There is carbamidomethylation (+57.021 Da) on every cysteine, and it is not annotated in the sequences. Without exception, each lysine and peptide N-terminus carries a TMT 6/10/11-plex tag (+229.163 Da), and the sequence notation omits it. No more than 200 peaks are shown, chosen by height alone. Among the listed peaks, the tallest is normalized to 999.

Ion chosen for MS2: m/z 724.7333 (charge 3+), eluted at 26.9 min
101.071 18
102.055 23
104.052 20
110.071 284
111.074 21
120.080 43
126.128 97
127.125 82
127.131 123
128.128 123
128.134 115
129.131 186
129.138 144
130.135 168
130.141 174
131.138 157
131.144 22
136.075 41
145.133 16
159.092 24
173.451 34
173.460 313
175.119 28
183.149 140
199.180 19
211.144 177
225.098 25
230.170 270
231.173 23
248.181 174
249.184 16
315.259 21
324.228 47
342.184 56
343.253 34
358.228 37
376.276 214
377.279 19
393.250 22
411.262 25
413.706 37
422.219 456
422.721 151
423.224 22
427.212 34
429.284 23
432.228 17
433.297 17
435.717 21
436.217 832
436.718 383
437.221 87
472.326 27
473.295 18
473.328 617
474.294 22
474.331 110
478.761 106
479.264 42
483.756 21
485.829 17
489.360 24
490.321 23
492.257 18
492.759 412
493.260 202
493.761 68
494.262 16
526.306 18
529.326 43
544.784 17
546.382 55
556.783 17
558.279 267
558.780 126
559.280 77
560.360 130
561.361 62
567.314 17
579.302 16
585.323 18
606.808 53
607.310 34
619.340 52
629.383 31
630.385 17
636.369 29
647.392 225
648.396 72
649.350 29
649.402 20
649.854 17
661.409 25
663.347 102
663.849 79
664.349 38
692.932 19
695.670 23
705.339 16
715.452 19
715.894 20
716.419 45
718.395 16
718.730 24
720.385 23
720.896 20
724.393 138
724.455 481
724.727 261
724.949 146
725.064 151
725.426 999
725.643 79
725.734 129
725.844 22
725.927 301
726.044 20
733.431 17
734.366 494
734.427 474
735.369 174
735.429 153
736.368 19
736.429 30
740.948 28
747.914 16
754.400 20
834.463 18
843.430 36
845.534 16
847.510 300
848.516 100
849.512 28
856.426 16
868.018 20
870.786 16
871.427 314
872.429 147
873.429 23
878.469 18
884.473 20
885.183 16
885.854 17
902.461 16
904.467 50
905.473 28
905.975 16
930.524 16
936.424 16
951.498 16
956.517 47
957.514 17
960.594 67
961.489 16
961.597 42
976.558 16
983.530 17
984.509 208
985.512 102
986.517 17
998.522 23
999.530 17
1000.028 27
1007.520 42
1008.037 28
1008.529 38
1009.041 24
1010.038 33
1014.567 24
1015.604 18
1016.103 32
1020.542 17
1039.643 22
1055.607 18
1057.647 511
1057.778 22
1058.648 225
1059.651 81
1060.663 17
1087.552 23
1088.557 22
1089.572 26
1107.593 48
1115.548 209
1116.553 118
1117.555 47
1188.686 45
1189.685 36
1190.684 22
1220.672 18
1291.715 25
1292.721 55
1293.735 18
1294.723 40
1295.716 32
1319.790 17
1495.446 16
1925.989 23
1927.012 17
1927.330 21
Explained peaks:
Q immonium: 101.07
M immonium: 104.05
H immonium: 110.07
H immonium isotope: 111.07
F immonium: 120.08
reporter: 126.13
reporter: 127.13
reporter: 127.13
reporter: 128.13
reporter: 128.13
reporter: 129.13
reporter: 129.14
reporter: 130.14
reporter: 130.14
reporter: 131.14
reporter: 131.14
internal PL-CO: 183.15
internal PL: 211.14
tag ion: 230.17
tag ion isotope: 231.17
internal PLI: 324.23
internal LMP: 342.18
b(1): 358.23
y(1): 376.28
y(1) isotope: 377.28
internal PLIS: 411.26
b(5)-H2O²⁺: 427.21
b(5)²⁺: 436.22
b(5)²⁺ isotope: 436.72
b(5)²⁺ 2nd isotope: 437.22
y(2): 473.33
y(2) isotope: 474.33
b(6)-H2O²⁺: 483.76
b(6)²⁺: 492.76
b(6)²⁺ isotope: 493.26
b(6)²⁺ 2nd isotope: 493.76
b(6)²⁺ 3rd isotope: 494.26
y(8)²⁺: 529.33
b(7)²⁺: 558.28
b(7)²⁺ isotope: 558.78
b(7)²⁺ 2nd isotope: 559.28
y(3): 560.36
y(3) isotope: 561.36
internal PLISSS: 585.32
b(8)²⁺: 606.81
b(8)²⁺ isotope: 607.31
b(3): 619.34
y(4)-H2O: 629.38
y(4)-H2O isotope: 630.39
y(4): 647.39
y(4) isotope: 648.40
y(4) 2nd isotope: 649.40
b(9)²⁺: 663.35
b(9)²⁺ isotope: 663.85
b(9)²⁺ 2nd isotope: 664.35
y(5)-H2O: 716.42
prec-H2O³⁺: 718.73
b(4): 734.37
y(5): 734.43
b(4) isotope: 735.37
y(5) isotope: 735.43
b(4) 2nd isotope: 736.37
y(5) 2nd isotope: 736.43
b(11)-H2O²⁺: 754.40
a(5): 843.43
y(6): 847.51
y(6) isotope: 848.52
b(5): 871.43
b(5) isotope: 872.43
b(5) 2nd isotope: 873.43
a(6): 956.52
a(6) isotope: 957.51
y(7): 960.59
y(7) isotope: 961.60
b(6): 984.51
b(6) isotope: 985.51
b(6) 2nd isotope: 986.52
y(8)-H2O: 1039.64
y(8): 1057.65
y(8) isotope: 1058.65
y(8) 2nd isotope: 1059.65
y(8) 3rd isotope: 1060.66
a(7): 1087.55
a(7) isotope: 1088.56
b(7): 1115.55
b(7) isotope: 1116.55
b(7) 2nd isotope: 1117.56
y(9): 1188.69
y(9) isotope: 1189.69
y(9) 2nd isotope: 1190.68
Likeliest peptide: QFNDHLMPLISSSPK, 99%
PTMs: only the fixed ones
Precursor mass error: -1.6 ppm
Bond coverage: 13 of 14
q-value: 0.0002
From protein: Exocyst complex component 5 (EXOC5, O00471)
Location: 499-513
Taxon: Homo sapiens
Neutral mass: 2171.178 Da

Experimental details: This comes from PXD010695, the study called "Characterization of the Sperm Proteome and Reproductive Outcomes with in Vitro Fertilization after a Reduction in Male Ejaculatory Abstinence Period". The sample derives from Homo sapiens. Sample conditions: material: sperm from semen; clinical group: normal. Protease: trypsin. Recorded with HCD fragmentation (instrument: Orbitrap Fusion).